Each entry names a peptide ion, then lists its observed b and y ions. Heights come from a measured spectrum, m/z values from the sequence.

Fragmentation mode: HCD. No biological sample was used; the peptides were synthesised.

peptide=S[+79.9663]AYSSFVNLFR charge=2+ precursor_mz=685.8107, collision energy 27
175.119	70	y1
239.043	50	b2
322.187	80	y2
402.106	240	b3
435.271	30	y3
549.314	150	y4
566.793	50	y9++
648.383	190	y5
795.451	210	y6
882.483	370	y7
969.515	999	y8
1132.579	60	y9

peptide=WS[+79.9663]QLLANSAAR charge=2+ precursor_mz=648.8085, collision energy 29
175.119	70	y1
246.156	40	y2
317.193	50	y3
354.085	90	b2
404.225	120	y4
482.144	40	b3
518.268	300	y5
589.305	999	y6
595.228	50	b4
702.389	899	y7
815.473	400	y8
943.532	150	y9
1110.530	70	y10

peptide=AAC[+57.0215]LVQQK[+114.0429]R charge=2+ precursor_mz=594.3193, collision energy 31
175.119	100	y1
303.112	609	b3
416.196	230	b4
417.257	130	y2
515.265	70	b5
523.282	130	y7++
545.315	280	y3
673.374	939	y4
772.442	999	y5
885.526	390	y6
1045.557	150	y7

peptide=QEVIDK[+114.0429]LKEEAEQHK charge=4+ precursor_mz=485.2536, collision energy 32
147.113	260	y1
206.619	30	y3++
258.108	130	b2
271.140	60	y4++
284.172	210	y2
306.659	170	y5++
357.177	50	b3
412.230	170	y3
435.701	40	y7++
451.909	80	y10+++
490.251	260	y11+++
499.749	230	y8++
527.946	300	y12+++
541.273	290	y4
556.291	270	y9++
560.969	80	y13+++
597.967	40	b14+++
599.327	30	b9++
612.310	270	y5
677.360	270	y10++
734.873	999	y11++
741.353	150	y6
763.888	40	b12++
791.415	320	y12++
870.395	250	y7
998.490	110	y8
1111.574	50	y9

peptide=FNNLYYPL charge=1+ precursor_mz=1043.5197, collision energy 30
229.155	919	y2
262.119	699	b2
376.162	999	b3
392.218	340	y3
489.246	450	b4
652.309	400	b5
815.372	150	b6

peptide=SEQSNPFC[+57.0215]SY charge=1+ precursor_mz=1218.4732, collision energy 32
182.081	30	y1
217.082	120	b2
269.113	40	y2
345.140	210	b3
429.144	619	y3
432.173	90	b4
546.215	80	b5
576.212	90	y4
643.268	70	b6
673.265	999	y5
787.308	50	y6
790.337	60	b7
950.367	40	b8
1037.399	10	b9

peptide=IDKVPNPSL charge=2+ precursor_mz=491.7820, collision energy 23
132.102	165	y1
219.134	94	y2
229.118	423	b2
316.187	999	y3
334.192	82	b6++
357.213	200	b3
382.719	447	b7++
426.235	705	b8++
430.230	118	y4
435.240	24	y8++
456.282	764	b4
527.282	729	y5
553.334	82	b5
626.351	129	y6
667.377	881	b6
754.446	564	y7
764.430	24	b7
851.462	176	b8
869.473	823	y8

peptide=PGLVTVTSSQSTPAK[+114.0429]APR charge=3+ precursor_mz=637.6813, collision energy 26
155.081	60	b2
175.119	10	y1
268.166	130	b3
272.172	60	y2
343.209	70	y3
367.234	150	b4
377.222	490	y6++
427.746	80	y7++
468.282	50	b5
471.262	20	y8++
567.350	150	b6
578.807	20	y10++
585.347	60	y4
622.323	30	y11++
656.384	50	y5
668.398	70	b7
672.847	70	y12++
722.381	40	y13++
753.437	999	y6
755.430	60	b8
772.905	100	y14++
822.439	50	y15++
842.462	20	b9
854.484	110	y7
878.981	20	y16++
907.492	30	y17++
941.516	170	y8
970.520	40	b10
1057.552	40	b11
1069.575	30	y9
1156.607	10	y10
1158.600	30	b12
1243.639	10	y11
1344.687	10	y12

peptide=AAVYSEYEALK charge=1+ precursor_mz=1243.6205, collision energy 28
143.081	20	b2
147.113	90	y1
242.150	390	b3
260.197	90	y2
331.234	410	y3
405.213	280	b4
460.277	689	y4
492.245	190	b5
621.288	609	b6
623.340	999	y5
752.383	310	y6
784.351	450	b7
839.415	500	y7
913.394	839	b8
984.431	929	b9
1002.478	400	y8
1097.515	210	b10
1101.546	170	y9
1172.583	20	y10

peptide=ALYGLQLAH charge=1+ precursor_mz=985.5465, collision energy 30
156.077	909	y1
227.114	579	y2
340.198	809	y3
348.192	200	b3
405.213	999	b4
468.257	350	y4
518.297	779	b5
638.362	290	y6
646.356	779	b6
759.440	390	b7
801.425	330	y7
830.477	330	b8

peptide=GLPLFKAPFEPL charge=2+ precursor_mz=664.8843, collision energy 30
132.102	30	y1
171.113	20	b2
229.155	999	y2
268.166	50	b3
381.250	20	b4
528.318	30	b5
579.832	130	y10++
602.318	50	y5
673.356	30	y6
727.450	50	b7
801.451	60	y7
948.519	110	y8
1061.603	30	y9
1100.614	90	b10
1158.656	30	y10

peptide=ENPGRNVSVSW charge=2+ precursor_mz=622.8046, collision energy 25
205.097	480	y1
244.093	210	b2
292.129	999	y2
391.198	80	y3
477.244	50	b9++
478.230	50	y4
501.262	819	y9++
520.760	130	b10++
767.379	180	b7
854.411	160	b8
904.464	60	y8
953.480	929	b9
1001.516	679	y9
1040.512	450	b10